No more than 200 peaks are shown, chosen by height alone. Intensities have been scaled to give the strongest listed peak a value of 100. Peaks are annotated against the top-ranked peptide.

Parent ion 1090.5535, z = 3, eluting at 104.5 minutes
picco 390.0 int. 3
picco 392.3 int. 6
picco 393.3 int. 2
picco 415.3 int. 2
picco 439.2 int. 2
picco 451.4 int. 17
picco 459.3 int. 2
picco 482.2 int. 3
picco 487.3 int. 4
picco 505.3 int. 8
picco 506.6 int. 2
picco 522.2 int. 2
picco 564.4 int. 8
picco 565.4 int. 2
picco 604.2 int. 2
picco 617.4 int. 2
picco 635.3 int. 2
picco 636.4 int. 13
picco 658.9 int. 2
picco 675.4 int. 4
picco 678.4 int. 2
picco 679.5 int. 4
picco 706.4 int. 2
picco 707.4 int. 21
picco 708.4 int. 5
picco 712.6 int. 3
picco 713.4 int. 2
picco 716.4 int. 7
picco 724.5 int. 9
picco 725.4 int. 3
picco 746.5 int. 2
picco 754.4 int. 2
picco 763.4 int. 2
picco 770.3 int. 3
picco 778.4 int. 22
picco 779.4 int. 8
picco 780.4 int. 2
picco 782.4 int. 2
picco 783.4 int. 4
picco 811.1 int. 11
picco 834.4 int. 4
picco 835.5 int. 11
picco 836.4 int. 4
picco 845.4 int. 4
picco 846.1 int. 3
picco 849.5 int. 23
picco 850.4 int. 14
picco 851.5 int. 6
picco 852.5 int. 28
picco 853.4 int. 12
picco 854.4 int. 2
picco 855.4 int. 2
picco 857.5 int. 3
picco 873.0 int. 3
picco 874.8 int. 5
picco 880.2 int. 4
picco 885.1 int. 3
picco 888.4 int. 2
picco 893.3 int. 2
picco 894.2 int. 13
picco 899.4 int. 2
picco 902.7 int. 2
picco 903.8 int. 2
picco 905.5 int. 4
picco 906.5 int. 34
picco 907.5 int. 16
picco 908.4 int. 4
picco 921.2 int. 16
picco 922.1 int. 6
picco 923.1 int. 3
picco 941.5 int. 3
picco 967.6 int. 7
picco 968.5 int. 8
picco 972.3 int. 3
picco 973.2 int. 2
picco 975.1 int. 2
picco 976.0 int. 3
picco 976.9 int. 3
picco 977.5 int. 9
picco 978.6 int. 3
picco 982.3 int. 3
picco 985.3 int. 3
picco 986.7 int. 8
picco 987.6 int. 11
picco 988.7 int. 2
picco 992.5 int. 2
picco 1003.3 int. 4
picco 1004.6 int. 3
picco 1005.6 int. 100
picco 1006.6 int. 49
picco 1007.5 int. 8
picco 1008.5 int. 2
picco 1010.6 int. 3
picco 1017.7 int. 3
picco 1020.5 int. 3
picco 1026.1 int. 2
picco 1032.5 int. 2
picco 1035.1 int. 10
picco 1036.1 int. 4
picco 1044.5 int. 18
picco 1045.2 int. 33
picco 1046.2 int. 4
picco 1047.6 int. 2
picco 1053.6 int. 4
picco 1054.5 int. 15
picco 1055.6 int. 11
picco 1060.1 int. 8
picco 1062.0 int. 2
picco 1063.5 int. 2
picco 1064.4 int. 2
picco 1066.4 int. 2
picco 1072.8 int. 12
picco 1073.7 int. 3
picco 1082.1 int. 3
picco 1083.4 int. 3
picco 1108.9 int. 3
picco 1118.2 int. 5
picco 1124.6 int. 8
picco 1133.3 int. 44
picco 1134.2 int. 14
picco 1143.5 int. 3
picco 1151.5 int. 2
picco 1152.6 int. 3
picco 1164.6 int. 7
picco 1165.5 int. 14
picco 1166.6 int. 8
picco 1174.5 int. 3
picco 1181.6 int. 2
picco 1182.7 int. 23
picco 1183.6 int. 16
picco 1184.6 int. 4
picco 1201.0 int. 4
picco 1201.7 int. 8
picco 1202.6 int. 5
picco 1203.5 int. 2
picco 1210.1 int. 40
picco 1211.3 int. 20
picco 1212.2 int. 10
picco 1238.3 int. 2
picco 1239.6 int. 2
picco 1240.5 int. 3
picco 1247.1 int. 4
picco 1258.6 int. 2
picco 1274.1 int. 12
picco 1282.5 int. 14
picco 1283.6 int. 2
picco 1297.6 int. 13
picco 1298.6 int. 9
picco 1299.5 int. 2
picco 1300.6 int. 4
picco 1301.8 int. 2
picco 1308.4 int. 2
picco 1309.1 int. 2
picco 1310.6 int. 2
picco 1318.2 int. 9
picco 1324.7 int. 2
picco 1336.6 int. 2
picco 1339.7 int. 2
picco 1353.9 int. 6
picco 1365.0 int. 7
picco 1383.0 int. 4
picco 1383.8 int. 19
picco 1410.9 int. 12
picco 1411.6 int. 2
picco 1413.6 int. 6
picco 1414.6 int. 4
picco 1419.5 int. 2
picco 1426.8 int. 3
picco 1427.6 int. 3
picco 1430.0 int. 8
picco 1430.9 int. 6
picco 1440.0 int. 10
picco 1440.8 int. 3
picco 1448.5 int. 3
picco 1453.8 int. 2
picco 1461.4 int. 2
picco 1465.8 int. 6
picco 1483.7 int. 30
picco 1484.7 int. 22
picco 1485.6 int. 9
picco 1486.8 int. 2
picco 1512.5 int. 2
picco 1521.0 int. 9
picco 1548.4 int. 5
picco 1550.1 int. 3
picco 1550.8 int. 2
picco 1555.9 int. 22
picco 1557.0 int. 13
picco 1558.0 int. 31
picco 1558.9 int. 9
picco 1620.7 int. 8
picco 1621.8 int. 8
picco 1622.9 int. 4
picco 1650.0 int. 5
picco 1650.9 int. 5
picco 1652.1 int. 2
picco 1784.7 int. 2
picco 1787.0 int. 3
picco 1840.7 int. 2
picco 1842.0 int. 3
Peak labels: y1+ +K[TMTpro] = 451.4; y2+ +L = 564.4; y3+ +C[Carbamidomethyl] = 724.5; y4+ +Q = 852.5; y5+ +D = 967.6; y6+ +S = 1054.5; y8+ +DQ = 1297.6; y10+ +GE = 1483.7; y11+ +H = 1620.7; y11++ = 811.1; y13+ +GY = 1840.7; y13++ = 921.2; y15++ +VE = 1035.1; y17++ +PV = 1133.3; y19++ +GV = 1211.3; y21++ +AA = 1282.5; y24++ +IMA = 1440.0; b1+ +[TMTpro]-S = 392.3; b2+ +I = 505.3; b3+ +M = 636.4; b4+ +A = 707.4; b5+ +A = 778.4; b6+ +A = 849.5; b7+ +G = 906.5; b8+ +V = 1005.6; b10+ +PV = 1201.7; b14+ = 1650.0; b15+ +H = 1787.0; b15++ = 894.2; b18++ +GED = 1044.5; b21++ +QSD = 1210.1; y4-NH3+ = 835.5; y7-H2O+ = 1164.6; y7-NH3+ = 1165.5; b2-H2O+ = 487.3; a8+ = 977.5; y7+ or y18++ = 1182.7; b1+ isotope = 393.3; y2+ isotope = 565.4; b4+ isotope = 708.4; y3+ isotope = 725.4; b5+ isotope = 779.4; y4-NH3+ isotope = 836.4; b6+ isotope = 850.4; y4+ isotope = 853.4; b7+ isotope = 907.5; b8+ isotope = 1006.6; y6+ isotope = 1055.6; y7-NH3+ isotope = 1166.6; b10+ isotope = 1202.6; y8+ isotope = 1298.6; y10+ isotope = 1484.7; y11+ isotope = 1621.8; b14+ isotope = 1650.9
Possible identities:
* [TMTpro]-SIMAAAGVPVVEGYHGEDQSDQC[Carbamidomethyl]LK[TMTpro] [99%]
Mods: a TMTpro tag on the N-terminus, carbamidomethylation on C23 and a TMTpro tag on K25
Elemental formula: C128[13C]14H227N33[15N]4O46S2
Theoretical neutral mass: 3268.6353 Da
Precursor error: +1.0 ppm
Intensity explained: 56%
Order taken from the database: P9-V10, V11-E12, G13-Y14, G16-E17

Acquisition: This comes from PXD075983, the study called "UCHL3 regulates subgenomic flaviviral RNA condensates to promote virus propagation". Sampled organism(s): Homo sapiens. Sample conditions: strain: HEK293; material: streptavidin pulldown of cell lysate; extract: biotinylated proteins (BASU proximity labelling, streptavidin enrichment); mixed conditions: ZIKV sfRNA-BoxB or control RNA motif, Zika virus or mock infection. Peptides were generated by digestion with trypsin. Which instrument and fragmentation? Q Exactive HF and CID. Fragments were measured at unit resolution, so match them within 0.5 m/z.